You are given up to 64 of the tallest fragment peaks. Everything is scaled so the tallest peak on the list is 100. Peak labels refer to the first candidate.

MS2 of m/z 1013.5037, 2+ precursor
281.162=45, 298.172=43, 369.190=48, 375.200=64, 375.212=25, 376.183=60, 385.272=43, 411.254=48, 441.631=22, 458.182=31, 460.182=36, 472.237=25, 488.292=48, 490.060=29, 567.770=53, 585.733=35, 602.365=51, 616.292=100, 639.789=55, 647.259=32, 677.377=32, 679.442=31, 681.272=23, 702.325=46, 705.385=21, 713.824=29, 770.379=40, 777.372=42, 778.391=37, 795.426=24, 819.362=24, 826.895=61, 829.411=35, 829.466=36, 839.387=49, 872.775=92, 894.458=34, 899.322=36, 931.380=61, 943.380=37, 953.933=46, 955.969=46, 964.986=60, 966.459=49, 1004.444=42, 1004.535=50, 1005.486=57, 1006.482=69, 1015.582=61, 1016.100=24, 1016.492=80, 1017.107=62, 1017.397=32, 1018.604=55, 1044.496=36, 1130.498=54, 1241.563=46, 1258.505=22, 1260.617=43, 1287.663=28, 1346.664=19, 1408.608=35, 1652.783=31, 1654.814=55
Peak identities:
- 375.200: y3 +PMK
- 488.292: y4 +L
- 616.292: y10++
- 964.986: y17++
- 298.172: b3 +PSI
- 411.254: b4 +I
- 795.426: b8
- 639.789: b12++
- 955.969: y17-H2O++
- 778.391: b8-NH3
- 1044.496: b10-NH3
- 1408.608: b13-NH3
Peptide: PSIIGVNNHEC(cam)GFLLPMK
ID confidence: tentative
Alternative assignments: none
Precursor neutral mass: 2024.993 Da

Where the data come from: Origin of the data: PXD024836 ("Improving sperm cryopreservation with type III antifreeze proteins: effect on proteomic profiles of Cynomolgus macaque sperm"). Sample conditions: organism: Macaca fascicularis; material: sperm. The digest was prepared with trypsin. Instrument: timsTOF Pro.